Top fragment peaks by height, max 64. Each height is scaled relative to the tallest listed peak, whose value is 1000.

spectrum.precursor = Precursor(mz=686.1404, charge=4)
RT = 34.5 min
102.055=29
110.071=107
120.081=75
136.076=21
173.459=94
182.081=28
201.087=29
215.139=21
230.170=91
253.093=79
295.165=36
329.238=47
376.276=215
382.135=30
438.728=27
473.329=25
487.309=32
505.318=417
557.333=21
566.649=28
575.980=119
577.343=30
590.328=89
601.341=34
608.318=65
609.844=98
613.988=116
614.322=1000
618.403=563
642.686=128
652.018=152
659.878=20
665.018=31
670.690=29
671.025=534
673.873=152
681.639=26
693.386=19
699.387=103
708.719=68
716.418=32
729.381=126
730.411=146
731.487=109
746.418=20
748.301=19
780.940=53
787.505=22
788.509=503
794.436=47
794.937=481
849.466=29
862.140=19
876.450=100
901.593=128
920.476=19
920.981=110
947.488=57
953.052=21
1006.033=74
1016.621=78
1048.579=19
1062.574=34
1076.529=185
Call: (+229.16)-LEEEMK(+229.16)QLEHDIGIIEK(+229.16), near certain
Error: +1.3 ppm | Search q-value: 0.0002 | Protein: Enkurin (ENKUR, Q8TC29) | Protein positions: 230-246 | Species: Homo sapiens | Precursor neutral mass: 2740.532 Da | Stretches of unproven order: L1-E3, E4-K6
Explained peaks: 614.322 (b(11)^3+), 618.403 (y(3)), 671.025 (b(13)^3+), 788.509 (y(5)), 794.937 (b(9)^2+), 505.318 (y(2)), 376.276 (y(1)), 673.873 (b(7)^2+), 652.018 (b(12)^3+), 730.411 (b(8)^2+), 901.593 (y(6)), 575.980 (b(10)^3+), 920.981 (b(11)^2+), 731.487 (y(4)), 110.071 (imm. H), 609.844 (b(6)^2+), 230.170 (cleaved tag), 253.093 (internal-HD), 1016.621 (y(7)), 1006.033 (b(13)^2+), 708.719 (b(14)^3+), 601.341 (b(3)), 1062.574 (b(14)^2+), 487.309 (y(2)-H2O), 382.135 (internal-EHD), 577.343 (y(8)^2+), 102.055 (imm. E), 681.639 (precursor-H2O^4+), 746.418 (b(15)^3+)

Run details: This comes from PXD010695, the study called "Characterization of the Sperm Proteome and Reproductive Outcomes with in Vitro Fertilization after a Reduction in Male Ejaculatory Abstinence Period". This one is from Homo sapiens. Sample details: material: sperm from semen; clinical group: normal. The digestion used trypsin. Instrument: Orbitrap Fusion (fragmentation by HCD).